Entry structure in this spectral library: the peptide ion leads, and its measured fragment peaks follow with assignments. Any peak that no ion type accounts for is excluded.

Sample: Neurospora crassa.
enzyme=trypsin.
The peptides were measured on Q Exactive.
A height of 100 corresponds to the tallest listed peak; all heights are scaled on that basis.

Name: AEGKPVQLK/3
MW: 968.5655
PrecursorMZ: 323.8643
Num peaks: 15
101.071 6 imm. Q
102.056 14 imm. E
129.103 100 y1-H2O
130.087 11 y1-NH3
147.113 9 y1
173.093 16 a2
201.088 2 b2
260.197 4 y2
292.692 4 y5^2
370.245 6 y3-H2O
371.229 10 y3-NH3
388.256 5 y3
438.270 2 internal PVQL
487.324 4 y4
584.378 24 y5
Est. probability: 99%

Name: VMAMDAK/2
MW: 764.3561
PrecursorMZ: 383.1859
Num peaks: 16
104.054 31 imm. M
129.103 100 y1-H2O
130.086 39 y1-NH3
147.113 66 y1
200.140 14 y2-H2O
201.123 10 y2-NH3
203.122 67 a2
218.150 82 y2
231.116 11 b2
318.112 56 internal AMD
333.177 27 y3
389.149 12 internal AMDA
449.153 6 internal MAMD
464.218 16 y4
535.255 52 y5
666.302 12 y6
Est. probability: 99%

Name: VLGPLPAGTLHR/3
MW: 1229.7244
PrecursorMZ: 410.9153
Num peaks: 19
110.072 25 imm. H
112.087 10 imm. R-NH3
158.093 10 y1-NH3
175.119 56 y1
185.165 83 a2
213.160 24 b2
226.120 9 internal PAG
268.166 13 internal LGP
270.183 8 b3
295.151 9 y2-NH3
312.178 8 y2
376.214 35 y7^2
425.262 9 y3
577.308 8 internal PAGTLH
583.331 34 y5
654.369 41 y6
734.398 9 y7-NH3
751.422 100 y7
864.508 8 y8
Est. probability: 99%

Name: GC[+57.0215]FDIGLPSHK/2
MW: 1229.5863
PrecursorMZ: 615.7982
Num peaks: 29
110.072 54 imm. H
120.081 66 imm. F
129.103 29 y1-H2O
130.087 7 y1-NH3
133.043 9 imm. C(cam)
143.118 14 internal IG-CO
147.113 14 y1
171.113 11 internal IG
183.150 11 internal LP-CO
190.065 19 a2
211.144 17 internal LP
218.060 74 b2
225.099 9 internal SH
263.104 8 internal FD
266.161 21 y2-H2O
284.172 31 y2
286.139 12 internal DIG
304.140 10 internal PSH-H2O
322.152 14 internal PSH
371.203 11 y3
423.133 11 internal C[+57.0215]FD
450.247 17 y4-H2O
468.258 100 y4
480.157 10 b4
581.345 8 y5
638.363 36 y6
751.449 18 y7
866.471 17 y8
1013.541 10 y9
Est. probability: 99%

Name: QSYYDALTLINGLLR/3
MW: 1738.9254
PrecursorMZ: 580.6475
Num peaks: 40
101.071 7 a1
136.076 78 imm. Y
158.092 8 y1-NH3
171.113 4 internal GL
172.072 7 internal NG
175.119 47 y1
187.144 28 internal LT-CO
197.129 8 internal LT-H2O
198.088 8 b2-H2O
215.140 13 internal LT
216.098 6 b2
223.108 6 internal SY-CO
228.135 5 internal IN
251.102 8 internal SY
271.177 14 y2-NH3
279.098 8 internal YD
285.157 19 internal ING
288.203 12 y2
350.135 8 internal YDA
361.152 6 b3-H2O
379.162 5 b3
398.239 5 internal LING
401.288 5 y3
442.161 10 internal YYD
458.310 32 y4
525.199 6 b4-NH3
529.194 4 internal SYYD
555.326 19 y5-NH3
572.353 100 y5
639.240 18 b5-H2O
640.233 10 b5-NH3
657.257 5 b5
668.411 9 y6-NH3
685.437 79 y6
710.279 15 b6-H2O
728.291 8 b6
798.521 32 y7
823.359 4 b7-H2O
899.570 30 y8
924.406 5 b8-H2O
Est. probability: 99%